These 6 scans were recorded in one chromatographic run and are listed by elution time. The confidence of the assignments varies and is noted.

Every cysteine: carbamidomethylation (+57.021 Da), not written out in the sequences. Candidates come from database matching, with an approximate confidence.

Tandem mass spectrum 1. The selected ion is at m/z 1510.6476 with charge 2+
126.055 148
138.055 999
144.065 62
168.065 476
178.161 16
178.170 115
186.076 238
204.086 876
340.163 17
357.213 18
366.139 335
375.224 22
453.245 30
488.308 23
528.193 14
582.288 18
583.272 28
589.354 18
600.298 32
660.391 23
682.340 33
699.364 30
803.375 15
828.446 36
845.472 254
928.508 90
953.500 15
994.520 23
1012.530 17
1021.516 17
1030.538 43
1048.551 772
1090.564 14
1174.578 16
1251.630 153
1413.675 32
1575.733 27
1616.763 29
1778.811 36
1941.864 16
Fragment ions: 138.055: HexNAc fragment | 144.065: HexNAc fragment | 168.065: HexNAc-2H2O | 186.076: HexNAc-H2O | 204.086: HexNAc | 340.163: b4-H2O | 357.213: y3-H2O | 366.139: HexHexNAc | 375.224: y3 | 453.245: b5-H2O | 488.308: y4 | 528.193: Hex2HexNAc | 582.288: b6-H2O | 583.272: b6-NH3 | 589.354: y5 | 600.298: b6 | 660.391: y6 | 682.340: b7-NH3 | 699.364: b7 | 845.472: Y0 | 1048.551: Y1 | 1251.630: Y2 | 1413.675: Y3 | 1575.733: Y4
Rank 1: AN[+2174.7983]ATIEVK [90%]
PTMs: an N-glycan of composition HexNAc6Hex5Fuc1 on N2
Formula: C120H202N16O72
Explained intensity: 88%
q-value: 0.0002

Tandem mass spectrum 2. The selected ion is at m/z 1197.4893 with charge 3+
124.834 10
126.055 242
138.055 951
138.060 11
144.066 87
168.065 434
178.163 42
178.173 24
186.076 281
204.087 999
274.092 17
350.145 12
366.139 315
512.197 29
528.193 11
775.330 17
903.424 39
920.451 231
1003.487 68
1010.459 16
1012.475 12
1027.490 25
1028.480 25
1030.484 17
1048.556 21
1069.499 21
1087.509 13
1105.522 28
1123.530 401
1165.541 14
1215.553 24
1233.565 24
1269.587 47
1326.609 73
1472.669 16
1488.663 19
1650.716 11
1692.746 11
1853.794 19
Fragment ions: nothing assigned
Rank 1: none found

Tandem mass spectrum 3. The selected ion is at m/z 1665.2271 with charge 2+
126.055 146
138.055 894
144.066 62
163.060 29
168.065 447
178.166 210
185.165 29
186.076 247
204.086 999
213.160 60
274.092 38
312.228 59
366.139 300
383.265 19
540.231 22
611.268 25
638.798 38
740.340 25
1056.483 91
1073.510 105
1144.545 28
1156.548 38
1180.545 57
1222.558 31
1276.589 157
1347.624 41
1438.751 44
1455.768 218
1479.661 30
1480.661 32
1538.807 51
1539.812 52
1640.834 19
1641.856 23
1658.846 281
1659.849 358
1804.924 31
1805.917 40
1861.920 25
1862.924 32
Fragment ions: 138.055: HexNAc fragment | 144.066: HexNAc fragment | 168.065: HexNAc-2H2O | 185.165: a2 | 186.076: HexNAc-H2O | 204.086: HexNAc | 213.160: b2 | 312.228: b3 | 366.139: HexHexNAc | 383.265: b4 | 540.231: internal-PPSEE | 611.268: internal-PPSEEA | 1056.483: y10-NH3 | 1073.510: y10 | 1144.545: y11 | 1455.768: Y0 | 1658.846: Y1 | 1659.849: Y1 isotope | 1861.920: Y2 | 1862.924: Y2 isotope
Rank 1: VLVAPPSEEANTTK carrying about 1874 Da of N-glycan of unsettled composition [90%]

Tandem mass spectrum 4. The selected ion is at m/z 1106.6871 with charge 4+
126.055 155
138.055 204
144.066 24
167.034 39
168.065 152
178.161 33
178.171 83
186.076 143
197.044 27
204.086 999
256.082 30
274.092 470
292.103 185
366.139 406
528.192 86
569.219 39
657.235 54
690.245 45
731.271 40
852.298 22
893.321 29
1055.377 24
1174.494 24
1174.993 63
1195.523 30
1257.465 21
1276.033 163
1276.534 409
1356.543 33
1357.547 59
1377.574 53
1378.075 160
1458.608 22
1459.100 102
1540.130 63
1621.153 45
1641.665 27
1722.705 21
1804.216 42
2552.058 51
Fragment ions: nothing assigned
Rank 1: no reliable match

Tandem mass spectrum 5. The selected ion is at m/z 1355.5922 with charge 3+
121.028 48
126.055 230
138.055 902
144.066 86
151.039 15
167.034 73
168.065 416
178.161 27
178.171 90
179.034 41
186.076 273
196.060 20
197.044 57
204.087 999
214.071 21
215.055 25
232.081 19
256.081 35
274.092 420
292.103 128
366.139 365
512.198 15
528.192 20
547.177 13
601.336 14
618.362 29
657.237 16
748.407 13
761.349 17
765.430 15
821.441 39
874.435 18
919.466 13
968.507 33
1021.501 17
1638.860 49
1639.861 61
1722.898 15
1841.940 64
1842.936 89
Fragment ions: 138.055: HexNAc fragment | 144.066: HexNAc fragment | 168.065: HexNAc-2H2O | 186.076: HexNAc-H2O | 204.087: HexNAc | 366.139: HexHexNAc | 512.198: HexHexNAcFuc | 528.192: Hex2HexNAc | 601.336: y5-NH3 | 618.362: y5 | 748.407: y6-NH3 | 761.349: b7 | 765.430: y6 | 874.435: b8 | 1021.501: b9 | 1638.860: Y0 | 1639.861: Y0 isotope | 1841.940: Y1 | 1842.936: Y1 isotope
Rank 1: MTQESALIFPFLNK plus an N-glycan near 2426 Da; its composition is open [90%]

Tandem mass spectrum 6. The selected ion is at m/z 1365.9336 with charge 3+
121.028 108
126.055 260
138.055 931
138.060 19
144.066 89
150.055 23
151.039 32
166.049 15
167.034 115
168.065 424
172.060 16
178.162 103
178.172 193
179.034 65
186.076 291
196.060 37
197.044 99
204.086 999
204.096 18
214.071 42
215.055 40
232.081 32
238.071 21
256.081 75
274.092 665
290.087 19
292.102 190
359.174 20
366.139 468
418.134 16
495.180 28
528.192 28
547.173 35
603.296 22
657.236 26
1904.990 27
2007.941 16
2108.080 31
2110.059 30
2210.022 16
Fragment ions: nothing assigned
Rank 1: not identified

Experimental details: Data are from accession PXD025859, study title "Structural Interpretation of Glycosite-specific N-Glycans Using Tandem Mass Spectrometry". The sample: organism: Mus musculus; material: brain; treatment: untreated; extract: C18 desalting, MAX then HILIC glycopeptide enrichment. The peptides come from proteins digested with trypsin. Acquisition: HCD on Orbitrap Fusion Lumos.